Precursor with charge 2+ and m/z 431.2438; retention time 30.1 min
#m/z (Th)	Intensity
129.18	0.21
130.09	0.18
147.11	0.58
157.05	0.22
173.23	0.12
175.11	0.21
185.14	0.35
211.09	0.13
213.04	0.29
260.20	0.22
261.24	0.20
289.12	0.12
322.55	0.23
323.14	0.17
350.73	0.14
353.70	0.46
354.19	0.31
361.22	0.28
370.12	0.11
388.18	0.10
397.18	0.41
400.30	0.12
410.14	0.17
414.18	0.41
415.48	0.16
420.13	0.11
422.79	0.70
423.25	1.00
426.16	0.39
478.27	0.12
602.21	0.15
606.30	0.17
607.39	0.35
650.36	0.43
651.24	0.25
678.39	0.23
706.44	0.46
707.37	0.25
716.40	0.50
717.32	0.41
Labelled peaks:
- 147.11: y1 +K
- 260.20: y2 +I
- 478.27: y4 +M(ox)A
- 606.30: y5 +Q
- 157.05: b2 +GV
- 602.21: b6
- 129.18: a2 or y1-H2O
Sequence: GVVQM(ox)AIK (prob. 0.98)
Elemental formula: C37H68N10O11S
Theoretical neutral mass: 860.4790 Da
Precursor mass error: -6.9 ppm
Explained intensity: 15%
Bonds covered: 5 of 7
Protein: Beta-adaptin appendage C-terminal subdomain domain-containing protein (AB1Y20_007749, A0AB34IUV0)
Protein positions: 785-792
Neutral mass: 860.473 Da

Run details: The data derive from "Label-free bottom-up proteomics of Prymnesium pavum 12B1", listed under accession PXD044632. Source species: Prymnesium parvum. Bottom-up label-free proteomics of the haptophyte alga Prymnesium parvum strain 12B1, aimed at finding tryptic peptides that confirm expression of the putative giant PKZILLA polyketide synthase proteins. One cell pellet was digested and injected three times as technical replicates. Experimental condition: strain: 12B1; material: lyophilized cell pellet; extract: tryptic peptides (urea/SDS lysate). Peptides were produced with trypsin as the protease. Spectra were acquired by CID fragmentation; the instrument was Orbitrap Fusion. Fragment tolerance: 0.5 m/z.